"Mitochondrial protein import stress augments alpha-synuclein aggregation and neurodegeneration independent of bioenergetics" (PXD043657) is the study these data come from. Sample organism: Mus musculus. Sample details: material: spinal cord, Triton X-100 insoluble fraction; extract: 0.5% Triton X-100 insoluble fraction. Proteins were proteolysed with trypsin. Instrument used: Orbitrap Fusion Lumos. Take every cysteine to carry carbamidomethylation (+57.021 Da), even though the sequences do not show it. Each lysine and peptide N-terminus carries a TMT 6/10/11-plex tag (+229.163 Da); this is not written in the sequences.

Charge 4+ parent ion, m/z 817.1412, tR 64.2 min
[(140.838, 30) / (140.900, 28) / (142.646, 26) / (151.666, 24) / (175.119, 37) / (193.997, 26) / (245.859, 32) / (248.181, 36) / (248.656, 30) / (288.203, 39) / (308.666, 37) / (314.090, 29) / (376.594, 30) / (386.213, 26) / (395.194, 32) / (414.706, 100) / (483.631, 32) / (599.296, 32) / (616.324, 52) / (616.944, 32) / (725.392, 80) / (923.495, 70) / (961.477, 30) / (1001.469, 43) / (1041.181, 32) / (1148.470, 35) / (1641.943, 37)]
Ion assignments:
175.119: y1
288.203: y2
725.392: y6
923.495: y8
616.324: b3
308.666: b3²⁺
414.706: b5²⁺
599.296: b3-NH3
Candidate peptides:
  DRDPDHSQDREQSSFPSEPTPNPELR (60%)
  none of these (40%)
Neutral mass: 3264.536 Da